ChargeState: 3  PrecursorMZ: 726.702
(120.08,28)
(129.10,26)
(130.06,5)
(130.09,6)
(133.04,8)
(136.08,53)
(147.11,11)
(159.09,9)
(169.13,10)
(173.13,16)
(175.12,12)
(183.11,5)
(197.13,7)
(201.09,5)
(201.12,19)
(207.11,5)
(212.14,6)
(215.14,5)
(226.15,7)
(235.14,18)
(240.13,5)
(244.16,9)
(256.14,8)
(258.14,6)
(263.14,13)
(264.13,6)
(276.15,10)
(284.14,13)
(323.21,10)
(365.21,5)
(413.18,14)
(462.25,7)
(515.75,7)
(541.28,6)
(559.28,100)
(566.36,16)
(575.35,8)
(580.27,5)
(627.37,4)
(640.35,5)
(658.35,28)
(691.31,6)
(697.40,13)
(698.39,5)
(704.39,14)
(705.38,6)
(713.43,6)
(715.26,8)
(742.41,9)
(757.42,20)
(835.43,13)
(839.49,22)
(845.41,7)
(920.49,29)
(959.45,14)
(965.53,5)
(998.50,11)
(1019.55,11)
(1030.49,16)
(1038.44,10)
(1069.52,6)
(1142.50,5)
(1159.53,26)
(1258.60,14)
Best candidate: KLGQSLDCNAEVYVVPWEK (99%)
Calculated mass: 2177.0827 Da
Explained intensity: 68%
Source protein: Kininogen-1 (KNG1, P01042)
Protein's organism: Homo sapiens
Precursor neutral mass: 2177.084 Da
Identified fragments: y1-H2O = 129.10 | y1-NH3 = 130.09 | imm(Y) = 136.08 | y1 = 147.11 | imm(W) = 159.09 | int(VP-CO) = 169.13 | int(SL-CO) = 173.13 | int(SL-H2O) = 183.11 | int(VP) = 197.13 | int(AE) = 201.09 | int(SL) = 201.12 | int(VY-CO) = 235.14 | int(PW-CO) = 256.14 | y2-H2O = 258.14 | int(VY) = 263.14 | y2 = 276.15 | int(PW) = 284.14 | int(PWE) = 413.18 | b10 2+ = 515.75 | y4-H2O = 541.28 | y4 = 559.28 | b11 2+ = 580.27 | b6 = 627.37 | y5-H2O = 640.35 | y5 = 658.35 | b7 = 742.41 | y6 = 757.42 | b8 = 845.41 | y7 = 920.49 | b9 = 959.45 | y8 = 1019.55 | b10 = 1030.49 | b11-NH3 = 1142.50 | b11 = 1159.53 | b12 = 1258.60

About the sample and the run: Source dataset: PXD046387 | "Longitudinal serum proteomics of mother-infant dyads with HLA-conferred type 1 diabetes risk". Material from Homo sapiens was analysed. Recorded for this sample: material: serum; clinical group: HLA-conferred type 1 diabetes risk; time: time of delivery. The sample was digested using trypsin. How were the spectra acquired? On Q Exactive HF, using HCD.